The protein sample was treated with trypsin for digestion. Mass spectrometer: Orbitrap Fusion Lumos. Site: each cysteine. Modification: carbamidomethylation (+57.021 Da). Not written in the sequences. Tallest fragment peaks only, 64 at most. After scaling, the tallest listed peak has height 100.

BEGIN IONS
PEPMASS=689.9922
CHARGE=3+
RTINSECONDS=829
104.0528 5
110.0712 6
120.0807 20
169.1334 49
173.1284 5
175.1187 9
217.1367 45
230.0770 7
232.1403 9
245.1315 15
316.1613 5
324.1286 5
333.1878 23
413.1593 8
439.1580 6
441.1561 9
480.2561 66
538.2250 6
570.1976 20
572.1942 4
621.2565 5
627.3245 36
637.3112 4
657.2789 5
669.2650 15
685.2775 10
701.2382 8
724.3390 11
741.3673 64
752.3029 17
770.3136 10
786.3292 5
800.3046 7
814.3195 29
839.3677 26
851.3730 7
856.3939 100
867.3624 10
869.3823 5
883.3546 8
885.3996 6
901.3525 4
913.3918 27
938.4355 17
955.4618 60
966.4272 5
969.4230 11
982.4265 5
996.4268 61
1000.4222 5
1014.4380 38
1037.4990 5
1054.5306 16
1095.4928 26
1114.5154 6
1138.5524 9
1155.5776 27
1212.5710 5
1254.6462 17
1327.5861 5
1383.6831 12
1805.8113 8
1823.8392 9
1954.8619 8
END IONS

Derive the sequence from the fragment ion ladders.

The precursor ion at m/z 689.9922 carries charge 3+, so its neutral mass is 2066.955 Da.

y ladder from the C-terminus, baseline water + proton = 19.018:
y1 175.1187: +156.1009 = R
y2 232.1403: +57.0216 = G
y3 333.1878: +101.0475 = T
y4 480.2561: +147.0683 = F
y5 627.3245: +147.0684 = F
y6 741.3673: +114.0428 = N
y7 856.3939: +115.0266 = D
y8 955.4618: +99.0679 = V
y9 1054.5306: +99.0688 = V
y10 1155.5776: +101.0470 = T
y11 1254.6462: +99.0686 = V
y12 1383.6831: +129.0369 = E
y ion 1823.8392: +440.1561 = an unassigned stretch
y ion 1954.8619: +131.0227 = M
Subtracting the last y ion from MH+: 113.10 = L/I

Stepping through the b ions from the N-terminus, beginning from a proton (1.007):
b2 245.1315: +244.1242 = a mass that would fit F + P, or L/I + M
b ion 685.2775: +440.1460 = an unassigned stretch
b ion 814.3195: +129.0420 = E
b ion 913.3918: +99.0723 = V
b ion 1014.4380: +101.0462 = T
b ion 1212.5710: +198.1330 = a mass that would fit V + V

Result: LM<gap 440.1460>EVTVVDNFFTGR, incomplete where a mass is shown. L is written for L/I.

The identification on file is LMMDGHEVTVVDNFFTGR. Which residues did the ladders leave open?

The gap of 440.1460 is MDGH, calculated 440.148.
Peptide mass: 2066.955 Da (calculated).

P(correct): 99%
Annotation:
175.1187	y_1
232.1403	y_2
333.1878	y_3
480.2561	y_4
627.3245	y_5
741.3673	y_6
856.3939	y_7
955.4618	y_8
1054.5306	y_9
1155.5776	y_10
1254.6462	y_11
1383.6831	y_12
1823.8392	y_16
1954.8619	y_17
245.1315	b_2
685.2775	b_6
814.3195	b_7
913.3918	b_8
1014.4380	b_9
1212.5710	b_11
316.1613	y_3-NH3
724.3390	y_6-NH3
839.3677	y_7-NH3
938.4355	y_8-NH3
1037.4990	y_9-NH3
1138.5524	y_10-NH3
1805.8113	y_16-H2O
969.4230	y_17-NH3^2+
996.4268	b_9-H2O
1095.4928	b_10-H2O
217.1367	a_2
786.3292	a_7
885.3996	a_8
230.0770	int. DN
324.1286	int. GHE
439.1580	int. DGHE
441.1561	int. MDGH
104.0528	immonium M
110.0712	immonium H
120.0807	immonium F